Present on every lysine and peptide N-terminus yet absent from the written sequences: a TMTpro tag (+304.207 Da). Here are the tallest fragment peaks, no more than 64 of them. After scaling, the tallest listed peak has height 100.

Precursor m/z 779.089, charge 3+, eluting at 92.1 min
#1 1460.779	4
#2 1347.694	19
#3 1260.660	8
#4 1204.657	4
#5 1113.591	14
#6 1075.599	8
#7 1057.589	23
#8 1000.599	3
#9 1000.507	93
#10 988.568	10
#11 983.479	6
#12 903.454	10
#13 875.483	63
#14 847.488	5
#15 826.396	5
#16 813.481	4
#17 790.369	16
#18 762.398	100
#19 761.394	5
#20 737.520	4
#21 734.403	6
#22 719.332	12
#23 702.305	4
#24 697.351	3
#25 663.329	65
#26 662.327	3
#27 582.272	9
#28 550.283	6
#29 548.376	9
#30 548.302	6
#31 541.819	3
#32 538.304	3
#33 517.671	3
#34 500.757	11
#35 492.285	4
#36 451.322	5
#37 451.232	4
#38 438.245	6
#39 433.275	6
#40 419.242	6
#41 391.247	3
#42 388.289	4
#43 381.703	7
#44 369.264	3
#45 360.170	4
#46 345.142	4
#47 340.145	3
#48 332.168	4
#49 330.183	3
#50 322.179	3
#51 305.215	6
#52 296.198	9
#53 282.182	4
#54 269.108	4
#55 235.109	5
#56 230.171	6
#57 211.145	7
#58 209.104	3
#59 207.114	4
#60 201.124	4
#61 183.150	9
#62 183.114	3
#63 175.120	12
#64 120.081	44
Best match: QDDVLISFLPLAHMFER (confident)
Mods: only the fixed ones
Backbone bonds with an ion: 15 of 16
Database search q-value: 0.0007
Protein match: Long-chain-fatty-acid--CoA ligase 6 (Acsl6, Q91WC3)
Precursor neutral mass: 2334.245 Da
Fragment ions: immonium F = 120.081, y1 = 175.120, internal IS-H2O = 183.114, internal LP-CO = 183.150, internal IS = 201.124, internal SF-CO = 207.114, internal AH = 209.104, internal LP = 211.145, internal SF = 235.109, internal HM = 269.108, internal PLA = 282.182, cleaved tag = 305.215, internal AHM = 340.145, y5++ = 360.170, internal PLAH = 419.242, b1 = 433.275, y3 = 451.232, y8++ = 500.757, b2 = 548.302, internal PLAHM = 550.283, y4 = 582.272, b3 = 663.329, internal PLAHMF = 697.351, y5-NH3 = 702.305, y5 = 719.332, a4 = 734.403, b4 = 762.398, y6 = 790.369, a5 = 847.488, b5 = 875.483, y7 = 903.454, y8-NH3 = 983.479, b6 = 988.568, y8 = 1000.507, b7-H2O = 1057.589, b7 = 1075.599, y9 = 1113.591, b8-H2O = 1204.657, y10 = 1260.660, y11 = 1347.694, y12 = 1460.779

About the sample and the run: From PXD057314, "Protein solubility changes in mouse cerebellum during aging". The sample material stems from Mus musculus. Conditions of this sample: run type: fraction series; material: cerebellum; fraction: 30. Digestion was done with trypsin. Acquisition details: instrument Orbitrap Exploris 480, fragmentation HCD.